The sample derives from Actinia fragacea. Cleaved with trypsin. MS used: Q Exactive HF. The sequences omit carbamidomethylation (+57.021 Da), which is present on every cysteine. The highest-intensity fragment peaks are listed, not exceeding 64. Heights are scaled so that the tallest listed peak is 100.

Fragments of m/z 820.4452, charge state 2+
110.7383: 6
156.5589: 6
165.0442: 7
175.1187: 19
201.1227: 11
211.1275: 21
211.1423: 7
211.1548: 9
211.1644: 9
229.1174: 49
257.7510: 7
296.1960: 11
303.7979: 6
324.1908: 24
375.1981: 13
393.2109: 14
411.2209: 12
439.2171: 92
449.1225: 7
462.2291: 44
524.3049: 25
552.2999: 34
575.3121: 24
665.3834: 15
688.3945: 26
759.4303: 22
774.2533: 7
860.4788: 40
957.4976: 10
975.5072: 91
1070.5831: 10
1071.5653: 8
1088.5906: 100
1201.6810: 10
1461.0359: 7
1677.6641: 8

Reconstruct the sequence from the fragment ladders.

The neutral mass calculated from the precursor m/z 820.4452 and charge 2+ is 1638.876 Da.

y ladder as read from the C-terminus, with water plus a proton (19.018) as the base:
y1 175.1187: +156.1009 = R
y3 375.1981: +200.0794 = possibly A + E
y4 462.2291: +87.0310 = S
y5 575.3121: +113.0830 = L/I
y6 688.3945: +113.0824 = L/I
y7 759.4303: +71.0358 = A
y8 860.4788: +101.0485 = T
y9 975.5072: +115.0284 = D
y10 1088.5906: +113.0834 = L/I
y11 1201.6810: +113.0904 = L/I
From the last y ion up to MH+: 438.20 = a gap, left open

In the b series, reading runs from the N-terminus and begins at a proton (1.007):
b(n) 324.1908: +323.1835 = a gap, left open
b(n) 439.2171: +115.0263 = D
b(n) 552.2999: +113.0828 = L/I
b(n) 665.3834: +113.0835 = L/I

These steps get as far as <323.1835>DLLDTALLS<200.0794>R, leaving the gaps open. L = Leu or Ile.

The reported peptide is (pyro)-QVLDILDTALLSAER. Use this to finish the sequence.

The gap of 323.1835 is (pyro)-QVL, calculated 323.185.
The gap of 200.0794 is AE, calculated 200.080.
Calculated mass 1638.883 Da; observed 1638.876 Da.

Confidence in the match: 99%
Fragment ions: y1 (175.1187), internal LS (201.1227), internal LD (229.1174), a3 (296.1960), b3 (324.1908), y3 (375.1981), a4 (411.2209), b4 (439.2171), y4 (462.2291), a5 (524.3049), b5 (552.2999), y5 (575.3121), b6 (665.3834), y6 (688.3945), y7 (759.4303), y8 (860.4788), y9-H2O (957.4976), y9 (975.5072), y10-H2O (1070.5831), y10-NH3 (1071.5653), y10 (1088.5906), y11 (1201.6810)